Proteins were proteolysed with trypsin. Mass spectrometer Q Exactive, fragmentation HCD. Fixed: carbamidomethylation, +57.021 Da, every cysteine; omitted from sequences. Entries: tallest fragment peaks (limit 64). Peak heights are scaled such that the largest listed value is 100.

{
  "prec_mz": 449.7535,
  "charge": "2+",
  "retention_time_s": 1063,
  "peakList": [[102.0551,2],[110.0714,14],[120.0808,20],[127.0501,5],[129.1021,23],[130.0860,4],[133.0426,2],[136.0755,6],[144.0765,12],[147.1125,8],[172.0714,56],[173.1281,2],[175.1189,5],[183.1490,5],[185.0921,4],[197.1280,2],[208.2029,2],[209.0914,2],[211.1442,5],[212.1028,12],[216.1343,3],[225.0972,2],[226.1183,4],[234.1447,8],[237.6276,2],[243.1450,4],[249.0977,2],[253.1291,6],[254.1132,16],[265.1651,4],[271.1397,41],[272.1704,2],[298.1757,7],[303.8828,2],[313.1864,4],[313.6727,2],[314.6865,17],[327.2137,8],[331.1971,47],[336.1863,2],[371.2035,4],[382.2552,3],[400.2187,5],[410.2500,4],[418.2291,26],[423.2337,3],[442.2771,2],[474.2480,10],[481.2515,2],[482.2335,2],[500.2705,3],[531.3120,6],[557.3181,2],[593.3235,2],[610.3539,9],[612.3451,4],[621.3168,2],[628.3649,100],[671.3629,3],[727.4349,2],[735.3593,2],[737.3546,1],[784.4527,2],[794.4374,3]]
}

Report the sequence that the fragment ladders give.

The precursor ion at m/z 449.7535 carries charge 2+, so its neutral mass is 897.492 Da.

y series, C-terminal end first, starting from the mass of water plus a proton (19.018):
y1 147.1125: +128.0947 = K
y2 234.1447: +87.0322 = S
y3 331.1971: +97.0524 = P
y4 418.2291: +87.0320 = S
y5 531.3120: +113.0829 = L/I
y6 628.3649: +97.0529 = P
y7 727.4349: +99.0700 = V
y8 784.4527: +57.0178 = G
From the end of the y ladder to the whole peptide (MH+): 114.05 = N

From the N-terminus, the b series, with one proton (1.007) as its origin:
b2 172.0714: +171.0641 = a gap (could be G + N, in either order)
b3 271.1397: +99.0683 = V

The peptide that matches is NGVPLSPSK, with a calculated mass of 897.492 Da. The steps do not tell L from I, so the letters chosen there are not shown by the ladders.

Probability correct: 99%
Interpreted peaks: {"y6": 628.3649, "b2": 172.0714, "y3": 331.1971, "b3": 271.1397, "y4": 418.2291, "y1-H2O": 129.1021, "y6^2": 314.6865, "b3-NH3": 254.1132, "a2": 144.0765, "y6-H2O": 610.3539, "y1": 147.1125, "y2": 234.1447, "internal PLS": 298.1757, "b3-H2O": 253.1291, "y5": 531.3120, "y4-H2O": 400.2187, "internal PL": 211.1442, "internal PL-CO": 183.1490, "y3-H2O": 313.1864, "y1-NH3": 130.0860, "internal SP": 185.0921, "a3": 243.1450, "y2-H2O": 216.1343, "y8": 784.4527, "y7": 727.4349, "b8-NH3": 735.3593, "internal VP": 197.1280}